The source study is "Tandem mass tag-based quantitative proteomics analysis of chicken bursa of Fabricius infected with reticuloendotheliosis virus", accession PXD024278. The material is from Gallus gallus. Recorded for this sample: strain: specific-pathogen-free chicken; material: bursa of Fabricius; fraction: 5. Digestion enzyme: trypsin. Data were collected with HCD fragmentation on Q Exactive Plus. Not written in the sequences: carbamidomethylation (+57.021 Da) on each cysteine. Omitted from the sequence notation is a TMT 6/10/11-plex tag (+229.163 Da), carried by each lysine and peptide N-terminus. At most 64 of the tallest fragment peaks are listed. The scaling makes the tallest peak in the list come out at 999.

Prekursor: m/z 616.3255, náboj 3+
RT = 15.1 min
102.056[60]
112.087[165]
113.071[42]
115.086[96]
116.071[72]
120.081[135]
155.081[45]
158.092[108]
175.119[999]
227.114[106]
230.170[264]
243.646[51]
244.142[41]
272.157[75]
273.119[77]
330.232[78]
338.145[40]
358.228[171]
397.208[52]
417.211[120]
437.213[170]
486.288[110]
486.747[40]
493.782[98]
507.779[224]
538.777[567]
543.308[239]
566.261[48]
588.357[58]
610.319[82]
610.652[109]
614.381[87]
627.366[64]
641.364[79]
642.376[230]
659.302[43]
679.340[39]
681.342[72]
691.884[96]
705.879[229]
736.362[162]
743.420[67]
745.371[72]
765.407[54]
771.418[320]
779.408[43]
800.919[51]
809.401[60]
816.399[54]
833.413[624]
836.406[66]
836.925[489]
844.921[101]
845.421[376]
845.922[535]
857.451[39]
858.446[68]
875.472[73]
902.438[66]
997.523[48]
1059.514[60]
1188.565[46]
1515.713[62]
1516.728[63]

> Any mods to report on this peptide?
No.

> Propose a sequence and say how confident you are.
#1 QQGVESRPGLEFDR, high, 99%

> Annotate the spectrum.
175.119,y1
833.413,y7
538.777,y9++
836.925,b13++
771.418,b5
230.170,intact tag
543.308,b3
642.376,b4
705.879,b11++
507.779,b7++
358.228,b1
437.213,y3
112.087,imm(R-NH3)
736.362,y6
120.081,imm(F)
417.211,y7++
486.288,b2
610.652,precursor-NH3+++
158.092,y1-NH3
614.381,a4
610.319,precursor-H2O+++
641.364,b10++
330.232,a1
273.119,y2-NH3
745.371,y13++
681.342,y12++
858.446,b6
743.420,a5
1059.514,y9-NH3
102.056,imm(E)
397.208,internal-PGLE
566.261,y4
997.523,b7-NH3
1188.565,y10-NH3
155.081,internal-PG
659.302,internal-PGLEFD
779.408,b12++
244.142,internal-SR
486.747,y8-NH3++
679.340,y5

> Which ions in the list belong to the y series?
y1, y3, y4, y5, y6, y7, y9, y12 and y13.